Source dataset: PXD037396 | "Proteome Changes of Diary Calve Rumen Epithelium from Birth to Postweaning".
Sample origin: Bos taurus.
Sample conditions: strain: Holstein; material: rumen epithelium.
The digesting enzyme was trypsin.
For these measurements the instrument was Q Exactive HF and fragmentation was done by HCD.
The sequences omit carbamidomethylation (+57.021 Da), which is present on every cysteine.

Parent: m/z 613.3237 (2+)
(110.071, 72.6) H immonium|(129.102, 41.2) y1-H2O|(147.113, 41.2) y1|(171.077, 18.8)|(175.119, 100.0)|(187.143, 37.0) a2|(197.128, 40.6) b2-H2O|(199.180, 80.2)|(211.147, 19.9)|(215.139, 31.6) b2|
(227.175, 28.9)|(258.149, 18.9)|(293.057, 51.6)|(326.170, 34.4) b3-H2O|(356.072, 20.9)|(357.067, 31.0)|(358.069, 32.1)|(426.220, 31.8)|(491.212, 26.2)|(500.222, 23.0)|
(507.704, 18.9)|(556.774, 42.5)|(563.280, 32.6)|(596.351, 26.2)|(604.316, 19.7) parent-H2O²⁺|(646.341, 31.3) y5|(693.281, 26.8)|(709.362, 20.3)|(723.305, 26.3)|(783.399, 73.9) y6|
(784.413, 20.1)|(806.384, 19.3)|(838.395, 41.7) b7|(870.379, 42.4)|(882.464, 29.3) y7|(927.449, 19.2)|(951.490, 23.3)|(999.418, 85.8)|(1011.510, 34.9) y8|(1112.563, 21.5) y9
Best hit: LTEVHEELQK
Estimated confidence: 99%
Mods: none
Calculated mass: 1224.6350 Da
Mass error: -1.8 ppm
Cleavages seen: 7 of 9
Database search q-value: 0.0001
Species: Bos taurus
Precursor neutral mass: 1224.633 Da
Stretches of unproven order: L8-Q9